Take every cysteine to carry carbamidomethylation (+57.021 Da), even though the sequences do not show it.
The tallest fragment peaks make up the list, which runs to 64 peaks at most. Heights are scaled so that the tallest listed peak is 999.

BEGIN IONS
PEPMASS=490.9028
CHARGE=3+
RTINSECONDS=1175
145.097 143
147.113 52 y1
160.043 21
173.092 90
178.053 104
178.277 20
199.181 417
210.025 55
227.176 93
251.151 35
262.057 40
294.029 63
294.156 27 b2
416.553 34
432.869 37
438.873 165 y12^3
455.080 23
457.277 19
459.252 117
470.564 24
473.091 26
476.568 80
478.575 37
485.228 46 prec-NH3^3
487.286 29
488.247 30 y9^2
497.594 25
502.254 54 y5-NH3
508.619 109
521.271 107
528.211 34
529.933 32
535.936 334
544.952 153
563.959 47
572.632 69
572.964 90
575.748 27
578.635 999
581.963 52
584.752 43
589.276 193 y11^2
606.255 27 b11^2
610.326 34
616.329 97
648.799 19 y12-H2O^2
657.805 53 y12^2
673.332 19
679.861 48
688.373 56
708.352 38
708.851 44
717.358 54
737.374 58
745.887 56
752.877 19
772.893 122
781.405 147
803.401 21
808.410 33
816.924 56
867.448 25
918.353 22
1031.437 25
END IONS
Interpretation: [+43.0058]-LHSDQDRGDGSLK, about even
Neutral mass: 1469.687 Da

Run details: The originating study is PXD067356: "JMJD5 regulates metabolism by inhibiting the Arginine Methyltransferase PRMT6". Organisms in this study: Homo sapiens and Mus musculus. Sample details: genotype: JMJD5 catalytically dead mutant. Cleavage enzyme: trypsin. Instrument = Orbitrap Fusion Lumos; fragmentation = HCD.